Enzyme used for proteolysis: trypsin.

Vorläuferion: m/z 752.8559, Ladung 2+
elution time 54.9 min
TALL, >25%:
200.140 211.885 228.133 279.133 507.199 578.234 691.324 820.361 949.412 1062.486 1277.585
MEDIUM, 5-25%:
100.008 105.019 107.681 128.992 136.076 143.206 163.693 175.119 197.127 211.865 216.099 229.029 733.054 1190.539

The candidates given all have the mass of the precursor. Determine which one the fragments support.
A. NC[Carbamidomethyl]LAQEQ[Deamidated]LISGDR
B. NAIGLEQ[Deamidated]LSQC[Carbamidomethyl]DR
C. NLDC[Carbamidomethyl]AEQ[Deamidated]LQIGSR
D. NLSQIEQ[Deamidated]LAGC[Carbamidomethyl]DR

Candidate D.

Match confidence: very strong, 99%
Peak assignments:
| m/z | ion |
|---|---|
| 200.140 | a2 |
| 949.412 | y8 |
| 228.133 | b2 |
| 578.234 | y5 |
| 1062.486 | y9 |
| 507.199 | y4 |
| 691.324 | y6 |
| 820.361 | y7 |
| 1277.585 | y11 |
| 216.099 | internal-SQ |
| 175.119 | y1 |
| 1190.539 | y10 |